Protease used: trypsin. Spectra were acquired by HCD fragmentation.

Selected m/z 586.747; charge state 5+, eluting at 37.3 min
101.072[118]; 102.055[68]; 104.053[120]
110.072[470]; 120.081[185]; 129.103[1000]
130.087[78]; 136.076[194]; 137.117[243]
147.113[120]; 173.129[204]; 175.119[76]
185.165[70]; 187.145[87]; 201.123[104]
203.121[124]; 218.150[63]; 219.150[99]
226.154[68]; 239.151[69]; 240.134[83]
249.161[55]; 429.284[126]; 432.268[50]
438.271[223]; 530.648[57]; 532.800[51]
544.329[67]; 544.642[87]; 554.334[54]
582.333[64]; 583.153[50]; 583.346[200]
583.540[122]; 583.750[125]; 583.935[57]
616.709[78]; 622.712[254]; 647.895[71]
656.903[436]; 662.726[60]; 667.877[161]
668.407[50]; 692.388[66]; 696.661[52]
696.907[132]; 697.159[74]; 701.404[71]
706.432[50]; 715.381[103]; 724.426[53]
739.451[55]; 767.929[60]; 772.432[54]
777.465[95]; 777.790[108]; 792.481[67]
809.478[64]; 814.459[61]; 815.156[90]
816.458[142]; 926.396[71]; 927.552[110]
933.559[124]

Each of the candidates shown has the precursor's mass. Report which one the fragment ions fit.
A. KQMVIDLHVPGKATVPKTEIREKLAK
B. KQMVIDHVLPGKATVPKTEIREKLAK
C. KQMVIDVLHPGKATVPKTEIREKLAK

Choose C, KQMVIDVLHPGKATVPKTEIREKLAK. Matching b and y ions: 14 for A, 14 for B and 16 for C.

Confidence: almost certain, 99%
Ions assigned:
y1-H2O: 129.10
imm H: 110.07
y11++: 656.90
y17+++: 622.71
y11+++: 438.27
precursor-NH3^5: 583.35
y7++: 429.28
y17++: 933.56
y1: 147.11
imm M: 104.05
imm Q: 101.07
y2-NH3: 201.12
b6: 715.38
y21+++: 777.47
y22+++: 815.16
b2-NH3: 240.13
y1-NH3: 130.09
y11-H2O++: 647.90
b2-H2O: 239.15
internal-PK: 226.15
imm E: 102.06
y14++: 792.48
y9++: 544.33
y2: 218.15
b7: 814.46
internal-PGKATV: 554.33
b9++: 532.80
y12++: 706.43
precursor-H2O^5: 583.15
y18+++: 668.41